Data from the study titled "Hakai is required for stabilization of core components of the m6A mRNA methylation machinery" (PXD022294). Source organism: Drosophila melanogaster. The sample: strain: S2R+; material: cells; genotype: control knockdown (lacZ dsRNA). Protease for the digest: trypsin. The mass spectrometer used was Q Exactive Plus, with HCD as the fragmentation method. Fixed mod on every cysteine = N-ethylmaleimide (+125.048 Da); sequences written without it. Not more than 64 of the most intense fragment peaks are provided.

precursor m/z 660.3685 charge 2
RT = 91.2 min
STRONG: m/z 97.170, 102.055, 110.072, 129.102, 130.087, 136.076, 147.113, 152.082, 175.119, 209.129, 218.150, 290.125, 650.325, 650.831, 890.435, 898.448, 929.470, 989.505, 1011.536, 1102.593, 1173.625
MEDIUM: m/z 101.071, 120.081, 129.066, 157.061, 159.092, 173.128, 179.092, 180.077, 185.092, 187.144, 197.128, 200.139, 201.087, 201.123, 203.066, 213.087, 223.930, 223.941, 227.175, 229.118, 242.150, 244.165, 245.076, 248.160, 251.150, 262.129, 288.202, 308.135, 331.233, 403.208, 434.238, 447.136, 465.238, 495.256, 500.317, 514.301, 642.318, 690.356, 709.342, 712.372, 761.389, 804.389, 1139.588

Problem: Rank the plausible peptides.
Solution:
1. RYLAEGAEVLAK | 99%

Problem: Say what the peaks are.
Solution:
y1-H2O	129.10
b8	890.44
y1	147.11
y2	218.15
b9	989.51
E immonium	102.06
y1-NH3	130.09
b10	1102.59
Y immonium	136.08
b11	1173.63
y2-NH3	201.12
y3	331.23
b9^2	495.26
b7	761.39
y2-H2O	200.14
b6	690.36